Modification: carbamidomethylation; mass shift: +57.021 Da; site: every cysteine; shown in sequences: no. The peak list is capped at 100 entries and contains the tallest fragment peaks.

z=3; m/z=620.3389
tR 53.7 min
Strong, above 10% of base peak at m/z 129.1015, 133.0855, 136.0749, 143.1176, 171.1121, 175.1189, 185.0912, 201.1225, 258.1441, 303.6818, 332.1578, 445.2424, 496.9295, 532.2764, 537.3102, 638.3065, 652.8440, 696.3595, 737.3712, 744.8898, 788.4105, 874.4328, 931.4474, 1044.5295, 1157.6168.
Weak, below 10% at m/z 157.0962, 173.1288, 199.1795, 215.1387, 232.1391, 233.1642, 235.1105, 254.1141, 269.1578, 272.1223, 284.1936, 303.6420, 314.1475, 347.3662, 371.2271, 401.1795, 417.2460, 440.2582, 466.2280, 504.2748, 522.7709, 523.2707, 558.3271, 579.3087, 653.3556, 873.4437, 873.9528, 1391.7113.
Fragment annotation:
ion	m/z
y1	175.12
y2	232.14
y5	638.31
y6	737.37
y7	874.43
y8	931.45
y8++	466.23
y9	1044.53
y9++	522.77
y10	1157.62
y10++	579.31
y11++	652.84
y12	1391.71
y12++	696.36
y13++	744.89
y14++	788.41
y16++	873.44
b2	171.11
b3	284.19
b4	371.23
b6-H2O	537.31
a2	143.12
VG-CO internal	129.10
VG internal	157.10
IS-CO internal	173.13
SP internal	185.09
IS internal	201.12
SPS-H2O internal	254.11
GIS internal	258.14
SPS internal	272.12
PSF-H2O internal	314.15
PSF internal	332.16
PSFL internal	445.24
PSFLI internal	558.33
immonium Y	136.07
y9++ M+1	523.27
y16++ M+1	873.95
Best candidate: LGISPSFLIGHVGYWGR
Reliability: secure, 99%
Modified residues: none; Monoisotopic mass: 1857.9890 Da; Mass error: +3.2 ppm; Explained intensity: 85%; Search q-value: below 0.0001; Precursor neutral mass: 1857.995 Da; Order not shown by the fragments: G13-W15

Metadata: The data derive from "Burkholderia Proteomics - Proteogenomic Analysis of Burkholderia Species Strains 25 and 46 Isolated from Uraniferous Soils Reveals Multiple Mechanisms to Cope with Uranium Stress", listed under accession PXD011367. Organism of origin: Burkholderia sp. H5.7(2011). Sample conditions: strain: SRS-46; genome: SAMN08567954; material: cells; treatment: uranyl nitrate; dose: 1000 µM uranium; time: 1 day; medium: 4 M medium with 0.04% yeast extract. Enzymatic digestion was performed using trypsin. The instrument in this experiment was Q Exactive.